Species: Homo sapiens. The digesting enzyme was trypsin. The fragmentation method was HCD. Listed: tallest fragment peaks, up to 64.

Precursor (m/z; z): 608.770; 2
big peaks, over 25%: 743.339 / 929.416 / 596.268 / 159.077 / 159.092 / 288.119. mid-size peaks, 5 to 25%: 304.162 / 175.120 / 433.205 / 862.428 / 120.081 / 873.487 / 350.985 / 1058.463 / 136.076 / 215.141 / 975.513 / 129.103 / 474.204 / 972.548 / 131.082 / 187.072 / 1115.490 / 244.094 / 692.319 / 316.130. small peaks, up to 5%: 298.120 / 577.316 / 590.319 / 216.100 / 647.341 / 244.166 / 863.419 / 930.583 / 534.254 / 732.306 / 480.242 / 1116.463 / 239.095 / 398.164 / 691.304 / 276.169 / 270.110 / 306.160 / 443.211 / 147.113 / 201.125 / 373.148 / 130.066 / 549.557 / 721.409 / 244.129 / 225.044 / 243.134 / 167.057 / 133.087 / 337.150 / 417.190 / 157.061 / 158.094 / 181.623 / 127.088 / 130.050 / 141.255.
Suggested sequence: TGEWFYEER [confident, 99%]
Monoisotopic mass: 1215.5197 Da
Bond coverage: 8 of 8
From protein: Synaptotagmin-like protein 3 (SYTL3, Q4VX76)
Protein positions: 116-124
Taxon: Homo sapiens
Residues whose order the peaks leave open: none
Explained peaks: 175.120 (y1), 304.162 (y2), 433.205 (y3), 596.268 (y4), 743.339 (y5), 929.416 (y6), 1058.463 (y7), 1115.490 (y8), 159.077 (b2), 288.119 (b3), 474.204 (b4), 158.094 (y1-NH3), 270.110 (b3-H2O), 131.082 (a2), 187.072 (int(GE)), 298.120 (int(EW-H2O)), 316.130 (int(EW)), 120.081 (immonium F), 136.076 (immonium Y), 159.092 (immonium W)